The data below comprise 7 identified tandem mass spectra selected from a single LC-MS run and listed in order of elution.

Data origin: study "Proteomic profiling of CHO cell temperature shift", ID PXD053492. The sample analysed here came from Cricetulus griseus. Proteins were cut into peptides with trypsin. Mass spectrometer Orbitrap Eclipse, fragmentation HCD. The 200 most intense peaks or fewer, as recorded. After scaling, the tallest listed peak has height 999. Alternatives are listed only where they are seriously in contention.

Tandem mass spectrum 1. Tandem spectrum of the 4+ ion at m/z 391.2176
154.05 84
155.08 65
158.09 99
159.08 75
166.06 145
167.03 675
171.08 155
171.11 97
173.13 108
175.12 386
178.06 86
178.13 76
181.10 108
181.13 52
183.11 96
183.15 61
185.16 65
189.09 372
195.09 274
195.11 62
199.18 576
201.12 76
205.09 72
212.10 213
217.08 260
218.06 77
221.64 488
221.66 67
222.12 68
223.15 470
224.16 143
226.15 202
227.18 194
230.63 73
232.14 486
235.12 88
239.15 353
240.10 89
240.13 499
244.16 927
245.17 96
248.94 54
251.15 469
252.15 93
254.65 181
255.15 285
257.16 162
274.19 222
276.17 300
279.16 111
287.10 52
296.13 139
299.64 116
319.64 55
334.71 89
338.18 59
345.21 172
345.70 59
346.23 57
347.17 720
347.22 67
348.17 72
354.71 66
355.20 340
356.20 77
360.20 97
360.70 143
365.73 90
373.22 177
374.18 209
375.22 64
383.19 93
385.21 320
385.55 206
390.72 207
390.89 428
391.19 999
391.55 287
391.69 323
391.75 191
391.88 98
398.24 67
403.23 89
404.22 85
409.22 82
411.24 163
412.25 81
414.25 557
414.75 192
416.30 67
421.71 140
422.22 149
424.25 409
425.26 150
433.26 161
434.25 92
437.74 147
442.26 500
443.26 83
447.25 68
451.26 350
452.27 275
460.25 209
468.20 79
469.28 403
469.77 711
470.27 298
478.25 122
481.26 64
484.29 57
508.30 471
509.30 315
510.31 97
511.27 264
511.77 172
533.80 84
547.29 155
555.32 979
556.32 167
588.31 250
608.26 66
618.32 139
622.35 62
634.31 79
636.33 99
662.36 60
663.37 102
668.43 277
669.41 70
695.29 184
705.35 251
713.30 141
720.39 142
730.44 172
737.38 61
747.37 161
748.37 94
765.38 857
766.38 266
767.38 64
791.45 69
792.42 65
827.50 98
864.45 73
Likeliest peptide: KQPPKEPSEVPTPK
Estimated confidence: 99%
Calculated mass: 1560.8512 Da; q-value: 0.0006; Order not fixed by the main ion series: K1-Q2, K5-E6, S8-E9, P13-K14
Annotation: 221.64 is y4²⁺, 226.15 is y2-H2O, 239.15 is b2-H2O, 240.13 is b2-NH3, 244.16 is y2, 245.17 is y2 isotope, 257.16 is b2, 345.21 is y3, 345.70 is b6-H2O²⁺, 354.71 is b6²⁺, 355.20 is int PKE, 356.20 is int PKE isotope, 403.23 is b7²⁺, 424.25 is y4-H2O, 425.26 is y4-H2O isotope, 433.26 is b4-H2O, 437.74 is b8-H2O²⁺, 442.26 is y4, 451.26 is b4, 511.27 is b9²⁺, 636.33 is int PPKEPS

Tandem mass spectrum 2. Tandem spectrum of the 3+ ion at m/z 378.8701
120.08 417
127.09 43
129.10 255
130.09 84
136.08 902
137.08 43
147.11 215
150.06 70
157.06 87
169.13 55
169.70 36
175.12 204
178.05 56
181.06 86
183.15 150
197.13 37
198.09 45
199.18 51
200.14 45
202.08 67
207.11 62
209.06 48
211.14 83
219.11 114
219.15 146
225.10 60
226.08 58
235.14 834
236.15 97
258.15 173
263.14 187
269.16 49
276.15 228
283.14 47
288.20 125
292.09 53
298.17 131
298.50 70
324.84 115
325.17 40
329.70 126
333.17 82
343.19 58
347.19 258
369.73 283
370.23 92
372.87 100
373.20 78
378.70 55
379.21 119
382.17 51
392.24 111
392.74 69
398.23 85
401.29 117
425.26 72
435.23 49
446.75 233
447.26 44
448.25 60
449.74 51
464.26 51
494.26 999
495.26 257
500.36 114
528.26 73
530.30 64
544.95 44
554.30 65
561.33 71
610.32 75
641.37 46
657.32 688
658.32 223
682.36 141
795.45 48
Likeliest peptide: QNPLQEHLR
Estimated confidence: 90%
Calculated mass: 1133.5942 Da; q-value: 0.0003; Order not fixed by the main ion series: Q1-N2
Annotation: 175.12 is y1, 225.10 is b2-H2O, 226.08 is b2-NH3, 288.20 is y2, 298.17 is y7³⁺, 298.50 is y7³⁺ isotope, 333.17 is y5-NH3²⁺, 372.87 is parent-H2O³⁺, 373.20 is parent-H2O³⁺ isotope, 398.23 is y6²⁺, 425.26 is y3, 435.23 is b4-H2O, 446.75 is y7²⁺, 447.26 is y7²⁺ isotope, 554.30 is y4, 682.36 is y5, 795.45 is y6

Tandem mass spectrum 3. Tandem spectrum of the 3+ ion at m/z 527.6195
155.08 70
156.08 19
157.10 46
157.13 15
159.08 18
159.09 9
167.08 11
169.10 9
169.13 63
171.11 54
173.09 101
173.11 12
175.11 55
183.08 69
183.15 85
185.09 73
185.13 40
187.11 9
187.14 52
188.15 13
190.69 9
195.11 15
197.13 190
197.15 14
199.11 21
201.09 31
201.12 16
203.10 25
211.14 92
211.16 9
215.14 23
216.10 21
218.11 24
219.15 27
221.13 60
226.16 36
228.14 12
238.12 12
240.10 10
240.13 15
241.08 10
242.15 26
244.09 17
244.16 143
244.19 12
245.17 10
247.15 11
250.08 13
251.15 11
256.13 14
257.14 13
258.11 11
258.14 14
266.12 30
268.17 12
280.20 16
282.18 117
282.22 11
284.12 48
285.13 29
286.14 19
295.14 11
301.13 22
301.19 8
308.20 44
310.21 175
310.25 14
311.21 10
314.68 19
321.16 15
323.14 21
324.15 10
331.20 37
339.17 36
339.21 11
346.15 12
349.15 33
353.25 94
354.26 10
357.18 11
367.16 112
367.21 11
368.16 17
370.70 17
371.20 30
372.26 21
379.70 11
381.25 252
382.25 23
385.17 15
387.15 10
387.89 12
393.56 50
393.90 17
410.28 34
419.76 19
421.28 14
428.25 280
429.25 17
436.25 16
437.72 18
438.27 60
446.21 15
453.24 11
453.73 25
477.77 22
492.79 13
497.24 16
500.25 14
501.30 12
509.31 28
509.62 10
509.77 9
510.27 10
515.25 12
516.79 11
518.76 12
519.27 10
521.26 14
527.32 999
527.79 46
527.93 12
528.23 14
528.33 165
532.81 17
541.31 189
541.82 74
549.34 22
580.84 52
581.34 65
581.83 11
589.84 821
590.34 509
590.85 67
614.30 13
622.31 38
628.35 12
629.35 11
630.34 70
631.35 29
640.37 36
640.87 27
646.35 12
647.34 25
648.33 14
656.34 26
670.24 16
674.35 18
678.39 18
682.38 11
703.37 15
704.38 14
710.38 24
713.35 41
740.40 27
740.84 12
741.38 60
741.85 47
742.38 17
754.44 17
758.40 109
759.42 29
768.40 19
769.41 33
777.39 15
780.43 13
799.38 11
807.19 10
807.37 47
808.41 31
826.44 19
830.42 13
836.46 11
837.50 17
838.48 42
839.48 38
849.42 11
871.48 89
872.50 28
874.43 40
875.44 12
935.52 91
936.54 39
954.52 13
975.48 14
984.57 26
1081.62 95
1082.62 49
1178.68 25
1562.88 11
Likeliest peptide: EATTPPIIQEEKPK
Estimated confidence: 99%
Calculated mass: 1579.8457 Da; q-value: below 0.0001; Order not fixed by the main ion series: E1-A2, P13-K14
Annotation: 173.09 is a2, 183.08 is b2-H2O, 201.09 is b2, 226.16 is y2-H2O, 242.15 is y4-H2O²⁺, 244.16 is y2, 245.17 is y2 isotope, 251.15 is y4²⁺, 284.12 is b3-H2O, 308.20 is int PPI, 370.70 is y6-H2O²⁺, 371.20 is y6-NH3²⁺, 372.26 is y3, 379.70 is y6²⁺, 385.17 is b4-H2O, 387.15 is int QEE, 421.28 is int PPII, 436.25 is y7²⁺, 492.79 is y8²⁺, 501.30 is y4, 532.81 is y9-NH3²⁺, 541.31 is y9²⁺, 541.82 is y9²⁺ isotope, 549.34 is int PPIIQ, 580.84 is y10-H2O²⁺, 581.34 is y10-NH3²⁺, 581.83 is y10-NH3²⁺ isotope, 589.84 is y10²⁺, 590.34 is y10²⁺ isotope, 590.85 is y10²⁺ 2nd isotope, 630.34 is y5, 631.35 is y5 isotope, 640.37 is y11²⁺, 640.87 is y11²⁺ isotope, 678.39 is int PPIIQE, 682.38 is y12-NH3²⁺, 710.38 is b7, 740.40 is y6-H2O, 741.38 is y6-NH3, 742.38 is y6-NH3 isotope, 758.40 is y6, 871.48 is y7, 984.57 is y8, 1081.62 is y9, 1082.62 is y9 isotope, 1178.68 is y10

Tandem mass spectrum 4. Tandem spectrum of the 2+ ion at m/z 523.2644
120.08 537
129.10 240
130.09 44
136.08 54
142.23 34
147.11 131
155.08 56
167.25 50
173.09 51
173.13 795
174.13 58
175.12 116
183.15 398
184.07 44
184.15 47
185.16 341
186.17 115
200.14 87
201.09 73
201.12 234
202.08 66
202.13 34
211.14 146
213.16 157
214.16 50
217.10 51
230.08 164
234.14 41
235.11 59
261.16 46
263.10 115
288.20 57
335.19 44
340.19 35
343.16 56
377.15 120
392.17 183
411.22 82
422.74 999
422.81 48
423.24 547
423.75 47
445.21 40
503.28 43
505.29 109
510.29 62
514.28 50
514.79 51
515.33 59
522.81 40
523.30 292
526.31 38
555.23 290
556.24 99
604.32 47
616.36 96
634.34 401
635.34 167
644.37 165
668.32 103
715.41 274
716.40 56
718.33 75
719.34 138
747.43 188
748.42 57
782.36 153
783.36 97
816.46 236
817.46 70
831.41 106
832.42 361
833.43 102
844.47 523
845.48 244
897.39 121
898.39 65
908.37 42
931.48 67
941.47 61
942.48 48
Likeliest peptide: NDTAENLLR
Estimated confidence: 90%
Calculated mass: 1044.5200 Da; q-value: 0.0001; Order not fixed by the main ion series: N6-L7
Annotation: 175.12 is y1, 202.08 is a2, 230.08 is b2, 288.20 is y2, 515.33 is y4, 644.37 is y5, 715.41 is y6, 716.40 is y6 isotope, 816.46 is y7, 817.46 is y7 isotope, 931.48 is y8

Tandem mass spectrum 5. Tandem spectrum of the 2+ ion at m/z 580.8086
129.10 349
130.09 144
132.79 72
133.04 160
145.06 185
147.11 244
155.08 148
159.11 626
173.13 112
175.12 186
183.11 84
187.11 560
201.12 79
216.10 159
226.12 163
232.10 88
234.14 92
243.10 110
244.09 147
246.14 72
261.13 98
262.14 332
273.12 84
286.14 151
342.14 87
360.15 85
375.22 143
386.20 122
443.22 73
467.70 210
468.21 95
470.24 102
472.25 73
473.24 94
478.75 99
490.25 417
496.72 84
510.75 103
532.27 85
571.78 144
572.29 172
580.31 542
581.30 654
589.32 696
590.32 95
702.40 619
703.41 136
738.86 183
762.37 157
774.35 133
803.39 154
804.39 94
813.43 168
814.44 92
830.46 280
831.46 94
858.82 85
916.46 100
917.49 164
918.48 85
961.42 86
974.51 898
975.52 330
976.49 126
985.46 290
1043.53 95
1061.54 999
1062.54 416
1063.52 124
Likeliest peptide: VSGSQIVDIDK
Estimated confidence: 99%
Calculated mass: 1159.6085 Da; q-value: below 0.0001; Order not fixed by the main ion series: none
Annotation: 129.10 is y1-H2O, 130.09 is y1-NH3, 145.06 is int SG, 147.11 is y1, 159.11 is a2, 187.11 is b2, 216.10 is int SQ, 226.12 is b3-H2O, 262.14 is y2, 273.12 is int GSQ, 375.22 is y3, 386.20 is int GSQI, 443.22 is int VDID, 478.75 is y9-H2O²⁺, 490.25 is y4, 572.29 is b6, 589.32 is y5, 590.32 is y5 isotope, 702.40 is y6, 703.41 is y6 isotope, 813.43 is y7-NH3, 814.44 is y7-NH3 isotope, 830.46 is y7, 917.49 is y8, 918.48 is y8 isotope, 974.51 is y9, 975.52 is y9 isotope, 1043.53 is y10-H2O, 1061.54 is y10, 1062.54 is y10 isotope

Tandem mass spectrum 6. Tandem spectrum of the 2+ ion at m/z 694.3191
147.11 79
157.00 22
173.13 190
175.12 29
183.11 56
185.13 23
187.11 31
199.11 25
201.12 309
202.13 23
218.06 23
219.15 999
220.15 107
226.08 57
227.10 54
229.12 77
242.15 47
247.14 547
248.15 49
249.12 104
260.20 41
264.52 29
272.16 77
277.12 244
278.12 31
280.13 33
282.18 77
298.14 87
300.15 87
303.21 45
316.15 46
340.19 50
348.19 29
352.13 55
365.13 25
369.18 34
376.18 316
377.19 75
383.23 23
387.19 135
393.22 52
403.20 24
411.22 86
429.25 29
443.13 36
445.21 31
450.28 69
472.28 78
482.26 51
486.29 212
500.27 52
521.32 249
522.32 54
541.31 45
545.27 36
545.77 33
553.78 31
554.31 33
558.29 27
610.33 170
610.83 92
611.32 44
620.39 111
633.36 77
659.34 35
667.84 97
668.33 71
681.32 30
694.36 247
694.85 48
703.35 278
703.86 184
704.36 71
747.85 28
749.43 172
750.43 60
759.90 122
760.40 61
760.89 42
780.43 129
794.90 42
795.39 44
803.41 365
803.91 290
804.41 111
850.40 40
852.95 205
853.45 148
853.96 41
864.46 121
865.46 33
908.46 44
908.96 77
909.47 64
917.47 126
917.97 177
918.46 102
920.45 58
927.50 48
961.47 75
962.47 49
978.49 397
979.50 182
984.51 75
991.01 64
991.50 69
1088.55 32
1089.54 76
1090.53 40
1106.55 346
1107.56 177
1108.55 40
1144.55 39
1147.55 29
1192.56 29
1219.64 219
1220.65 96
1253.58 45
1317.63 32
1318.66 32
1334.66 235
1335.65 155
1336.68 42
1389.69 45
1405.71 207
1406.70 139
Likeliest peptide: ENC[Carbamidomethyl]GFFFPEIK
Estimated confidence: 90%
Calculated mass: 1386.6278 Da; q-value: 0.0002; Order not fixed by the main ion series: E1-N2, P8-E9
Annotation: 147.11 is y1, 226.08 is b2-H2O, 260.20 is y2, 443.13 is b4-H2O, 486.29 is y4, 633.36 is y5, 780.43 is y6, 927.50 is y7, 984.51 is y8, 1144.55 is y9

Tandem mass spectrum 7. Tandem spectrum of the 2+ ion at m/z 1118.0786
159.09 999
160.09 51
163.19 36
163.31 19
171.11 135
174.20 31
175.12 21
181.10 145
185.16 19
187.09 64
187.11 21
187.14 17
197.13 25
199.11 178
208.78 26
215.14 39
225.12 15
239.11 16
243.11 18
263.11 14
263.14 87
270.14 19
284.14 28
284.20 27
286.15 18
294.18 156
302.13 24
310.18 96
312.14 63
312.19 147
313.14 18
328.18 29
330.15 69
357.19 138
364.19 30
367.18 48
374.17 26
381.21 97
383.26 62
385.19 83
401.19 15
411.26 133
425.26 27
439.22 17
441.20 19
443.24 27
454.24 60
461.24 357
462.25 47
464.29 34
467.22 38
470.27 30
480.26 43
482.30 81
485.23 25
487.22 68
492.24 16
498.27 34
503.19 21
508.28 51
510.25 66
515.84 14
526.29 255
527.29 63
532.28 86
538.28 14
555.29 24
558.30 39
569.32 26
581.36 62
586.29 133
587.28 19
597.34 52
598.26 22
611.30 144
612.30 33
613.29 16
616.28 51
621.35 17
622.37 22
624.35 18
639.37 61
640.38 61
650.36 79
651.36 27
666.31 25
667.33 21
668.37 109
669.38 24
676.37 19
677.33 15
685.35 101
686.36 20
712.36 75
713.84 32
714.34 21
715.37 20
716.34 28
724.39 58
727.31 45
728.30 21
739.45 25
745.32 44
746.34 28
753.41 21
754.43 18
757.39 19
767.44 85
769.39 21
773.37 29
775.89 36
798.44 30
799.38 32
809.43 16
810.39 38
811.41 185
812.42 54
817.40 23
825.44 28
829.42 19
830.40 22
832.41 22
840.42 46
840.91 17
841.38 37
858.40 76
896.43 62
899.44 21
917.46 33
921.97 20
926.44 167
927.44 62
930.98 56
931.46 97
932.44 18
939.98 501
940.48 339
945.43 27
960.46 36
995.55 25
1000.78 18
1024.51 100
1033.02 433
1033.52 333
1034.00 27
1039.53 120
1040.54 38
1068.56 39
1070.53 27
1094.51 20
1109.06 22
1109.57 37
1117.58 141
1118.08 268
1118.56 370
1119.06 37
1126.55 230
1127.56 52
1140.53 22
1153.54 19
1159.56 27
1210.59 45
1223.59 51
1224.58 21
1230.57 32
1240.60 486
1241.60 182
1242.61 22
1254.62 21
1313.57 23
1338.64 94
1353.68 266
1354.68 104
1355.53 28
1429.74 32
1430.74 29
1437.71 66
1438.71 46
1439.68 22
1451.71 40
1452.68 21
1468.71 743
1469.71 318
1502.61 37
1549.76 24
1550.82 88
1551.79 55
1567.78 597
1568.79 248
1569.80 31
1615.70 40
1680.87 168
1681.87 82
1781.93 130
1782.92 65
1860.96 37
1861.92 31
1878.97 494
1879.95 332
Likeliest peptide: [Gln->pyro-Glu]-QLFDVVIVQADKPNFFTDR
Estimated confidence: 90%
Calculated mass: 2234.1372 Da; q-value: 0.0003; Order not fixed by the main ion series: Q1-L2, F3-D4, A10-D11, F15-D18
Annotation: 175.12 is y1, 197.13 is a2, 225.12 is b2, 374.17 is y3-NH3, 487.22 is b4, 586.29 is b5, 587.28 is b5 isotope, 667.33 is y5-H2O, 685.35 is b6, 686.36 is b6 isotope, 775.89 is y13²⁺, 798.44 is b7, 799.38 is y6, 825.44 is y14²⁺, 896.43 is y7, 1024.51 is y8, 1109.06 is parent-H2O²⁺, 1109.57 is parent-NH3²⁺, 1118.08 is parent²⁺, 1210.59 is y10, 1338.64 is y11, 1437.71 is y12, 1438.71 is y12 isotope, 1550.82 is b14, 1680.87 is b15-NH3, 1681.87 is b15-NH3 isotope
Likely also present: EINQMEISGDITLTSAAPTMI (2+, m/z 1118.04): 263.14 is y2, 364.19 is y3, 461.24 is y4, 485.23 is b4, 532.28 is y5, 616.28 is b5, 745.32 is b6, 858.40 is b7, 945.43 is b8, 1230.57 is b11